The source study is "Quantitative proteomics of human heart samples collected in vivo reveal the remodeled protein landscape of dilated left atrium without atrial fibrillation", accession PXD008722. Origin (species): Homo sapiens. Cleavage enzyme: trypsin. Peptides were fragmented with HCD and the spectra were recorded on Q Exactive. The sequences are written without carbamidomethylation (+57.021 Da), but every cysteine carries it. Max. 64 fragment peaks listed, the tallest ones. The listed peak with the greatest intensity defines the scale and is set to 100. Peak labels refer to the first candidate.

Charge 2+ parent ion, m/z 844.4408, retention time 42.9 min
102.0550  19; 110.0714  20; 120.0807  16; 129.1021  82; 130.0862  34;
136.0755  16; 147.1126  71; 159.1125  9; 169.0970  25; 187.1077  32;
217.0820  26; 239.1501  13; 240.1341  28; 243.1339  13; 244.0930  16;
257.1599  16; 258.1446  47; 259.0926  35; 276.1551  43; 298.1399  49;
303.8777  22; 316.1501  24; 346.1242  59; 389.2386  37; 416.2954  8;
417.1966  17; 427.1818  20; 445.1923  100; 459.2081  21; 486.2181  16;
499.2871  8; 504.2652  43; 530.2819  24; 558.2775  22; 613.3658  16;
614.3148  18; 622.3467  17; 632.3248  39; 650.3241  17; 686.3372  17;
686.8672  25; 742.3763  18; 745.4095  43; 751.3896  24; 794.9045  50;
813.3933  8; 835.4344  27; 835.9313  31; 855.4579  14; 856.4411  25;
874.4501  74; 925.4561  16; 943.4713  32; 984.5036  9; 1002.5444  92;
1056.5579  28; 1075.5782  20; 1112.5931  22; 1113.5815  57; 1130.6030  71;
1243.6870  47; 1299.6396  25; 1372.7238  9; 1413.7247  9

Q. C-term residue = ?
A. Lysine (K).

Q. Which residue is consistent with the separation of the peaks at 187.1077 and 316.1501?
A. Observed difference: 129.0424. Matching residue: glutamate (E). Residue mass: 129.0426.

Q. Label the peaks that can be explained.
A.
147.1126	y1
276.1551	y2
389.2386	y3
504.2652	y4
632.3248	y5
745.4095	y6
874.4501	y7
1002.5444	y8
1130.6030	y9
1243.6870	y10
622.3467	y10++
1372.7238	y11
686.8672	y11++
751.3896	y12++
794.9045	y13++
187.1077	b2
316.1501	b3
445.1923	b4
558.2775	b5
686.3372	b6
943.4713	b8
1056.5579	b9
1299.6396	b11
650.3241	b11++
129.1021	y1-H2O
130.0862	y1-NH3
258.1446	y2-H2O
614.3148	y5-H2O
856.4411	y7-H2O
1112.5931	y9-H2O
1113.5815	y9-NH3
169.0970	b2-H2O
298.1399	b3-H2O
427.1818	b4-H2O
925.4561	b8-H2O
159.1125	a2
417.1966	a4
530.2819	a5
835.4344	p-H2O++
835.9313	p-NH3++
217.0820	internal-SE
243.1339	internal-EI
244.0930	internal-QD
257.1599	internal-QK
259.0926	internal-EE
346.1242	internal-SEE
459.2081	internal-SEEI
486.2181	internal-EIQD
499.2871	internal-EIQK
102.0550	imm(E)

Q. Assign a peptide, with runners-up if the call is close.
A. {"VSEEIQKEIQDLEK": 0.99}

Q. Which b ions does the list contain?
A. b2, b3, b4, b5, b6, b8, b9 and b11.

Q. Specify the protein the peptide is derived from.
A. Intermembrane lipid transfer protein VPS13C (VPS13C, Q709C8), residues 421 to 434.

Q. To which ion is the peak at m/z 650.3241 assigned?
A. The identity of the m/z 650.3241 peak is b11++: the first 11 residues (VSEEIQKEIQD), charge 2+.

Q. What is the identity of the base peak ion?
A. m/z 445.1923 is identified as b4, representing the first 4 residues (VSEE), charge 1+.